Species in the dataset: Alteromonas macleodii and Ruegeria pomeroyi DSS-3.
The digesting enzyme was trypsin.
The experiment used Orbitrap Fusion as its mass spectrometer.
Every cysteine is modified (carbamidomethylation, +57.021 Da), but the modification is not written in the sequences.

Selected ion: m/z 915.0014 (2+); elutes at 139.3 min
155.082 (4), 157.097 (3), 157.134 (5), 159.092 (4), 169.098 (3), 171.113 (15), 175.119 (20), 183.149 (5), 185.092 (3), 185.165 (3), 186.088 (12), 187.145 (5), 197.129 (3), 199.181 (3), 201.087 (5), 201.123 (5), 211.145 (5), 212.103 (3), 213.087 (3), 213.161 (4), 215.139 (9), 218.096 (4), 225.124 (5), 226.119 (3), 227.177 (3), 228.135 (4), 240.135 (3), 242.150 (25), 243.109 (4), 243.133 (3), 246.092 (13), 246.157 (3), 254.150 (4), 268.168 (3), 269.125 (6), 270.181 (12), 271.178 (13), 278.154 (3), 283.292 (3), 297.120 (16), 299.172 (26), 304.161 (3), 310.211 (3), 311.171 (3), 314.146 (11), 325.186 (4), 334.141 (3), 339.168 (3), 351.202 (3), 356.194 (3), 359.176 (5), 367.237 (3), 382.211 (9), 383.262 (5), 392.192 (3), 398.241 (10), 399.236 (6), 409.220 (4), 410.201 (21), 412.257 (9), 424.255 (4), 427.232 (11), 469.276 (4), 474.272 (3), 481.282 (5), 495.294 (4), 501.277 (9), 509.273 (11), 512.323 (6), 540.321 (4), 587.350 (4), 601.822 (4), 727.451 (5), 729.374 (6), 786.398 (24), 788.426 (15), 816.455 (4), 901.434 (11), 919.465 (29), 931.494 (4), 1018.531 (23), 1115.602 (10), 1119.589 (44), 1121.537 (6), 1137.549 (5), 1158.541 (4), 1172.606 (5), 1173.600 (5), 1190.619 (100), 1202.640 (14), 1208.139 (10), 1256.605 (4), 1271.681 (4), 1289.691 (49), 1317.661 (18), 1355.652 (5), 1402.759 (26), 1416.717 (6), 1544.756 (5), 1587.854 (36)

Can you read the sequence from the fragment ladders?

The uncharged mass of the precursor at m/z 915.0014 (2+) is 1827.988 Da.

y ions read from the C-terminal end; the starting point is water plus a proton (19.018):
y1 175.119: +156.101 = R
y2 304.161: +129.042 = E
y4 474.272: +170.111 = a gap that may be A + V, or G + L/I (this step gives no order)
y5 587.350: +113.078 = L/I
y7 788.426: +201.076 = a gap that may be N + S (this step gives no order)
y8 919.465: +131.039 = M
y9 1018.531: +99.066 = V
y10 1119.589: +101.058 = T
y11 1190.619: +71.030 = A
y12 1289.691: +99.072 = V
y13 1402.759: +113.068 = L/I
y? 1587.854: +185.095 = a gap that may be A + N, or G + Q (this step gives no order)
Between the last y ion and the whole peptide (MH+): 241.14 = a gap that may be L/I + Q (this step gives no order)

b ladder, starting at 1.007 for a proton, read from the N-terminus:
b2 242.150: +241.143 = a gap that may be L/I + Q (this step gives no order)
b3 299.172: +57.022 = G
b4 356.194: +57.022 = G
b5 427.232: +71.038 = A
b6 540.321: +113.089 = L/I

Together the steps give <gap 241.143>GGALVATVM<gap 201.076>L<gap 170.111>ER, with each open stretch written as its mass. Read L as L or I.

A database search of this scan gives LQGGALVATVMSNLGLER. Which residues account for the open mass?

241.143: LQ, 241.143 by calculation
201.076: SN, 201.075 by calculation
170.111: GL, 170.106 by calculation
The whole peptide comes to 1827.988 Da, against 1827.988 measured.

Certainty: almost certain
Fragment matches: internal-VA = 171.11, y1 = 175.12, internal-LV-CO = 185.17, internal-QG = 186.09, internal-TV = 201.12, internal-LV = 213.16, internal-LE-CO = 215.14, b2-NH3 = 225.12, internal-NL = 228.14, b2 = 242.15, internal-QGG = 243.11, internal-LE = 243.13, a3 = 271.18, b3 = 299.17, y2 = 304.16, internal-QGGA = 314.15, b4-NH3 = 339.17, b4 = 356.19, internal-NLGL = 398.24, y3-H2O = 399.24, b5-H2O = 409.22, b5-NH3 = 410.20, b5 = 427.23, y4 = 474.27, a6 = 512.32, b6 = 540.32, y5 = 587.35, y7 = 788.43, y8 = 919.47, y9 = 1018.53, y10 = 1119.59, y11-H2O = 1172.61, y11-NH3 = 1173.60, y11 = 1190.62, y12-H2O = 1271.68, y12 = 1289.69, y13 = 1402.76, y16 = 1587.85